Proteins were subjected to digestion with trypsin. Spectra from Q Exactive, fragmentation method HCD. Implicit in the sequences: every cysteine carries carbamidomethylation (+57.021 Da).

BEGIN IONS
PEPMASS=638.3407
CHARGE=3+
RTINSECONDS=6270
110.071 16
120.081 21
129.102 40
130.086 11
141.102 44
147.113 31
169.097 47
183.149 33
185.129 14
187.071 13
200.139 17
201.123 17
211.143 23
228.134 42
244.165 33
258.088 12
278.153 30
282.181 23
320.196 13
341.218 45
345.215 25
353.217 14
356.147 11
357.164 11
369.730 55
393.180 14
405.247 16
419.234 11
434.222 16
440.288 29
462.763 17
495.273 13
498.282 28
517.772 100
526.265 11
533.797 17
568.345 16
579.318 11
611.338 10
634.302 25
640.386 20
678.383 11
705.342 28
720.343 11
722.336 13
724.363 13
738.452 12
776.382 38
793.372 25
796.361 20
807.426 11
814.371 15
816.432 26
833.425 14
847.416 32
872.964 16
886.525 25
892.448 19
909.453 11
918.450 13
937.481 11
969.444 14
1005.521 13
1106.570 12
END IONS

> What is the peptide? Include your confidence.
APLALFGHTLVASLEDMK - highly likely, 90%

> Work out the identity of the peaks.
[(169.097, "b2"), (141.102, "a2"), (129.102, "y1-H2O"), (147.113, "y1"), (278.153, "y2"), (816.432, "y15^2"), (793.372, "y7"), (282.181, "b3"), (120.081, "F immonium"), (892.448, "y8"), (872.964, "y16^2"), (110.071, "H immonium"), (353.217, "b4"), (393.180, "y3"), (722.336, "y6"), (724.363, "y13^2"), (1005.521, "y9"), (1106.570, "y10"), (807.426, "y15-H2O^2"), (130.086, "y1-NH3")]
Likely also present: HLMLPDFDLLEDIESK (3+), giving b4 495.273, y6 720.343, y7 833.425, b8 969.444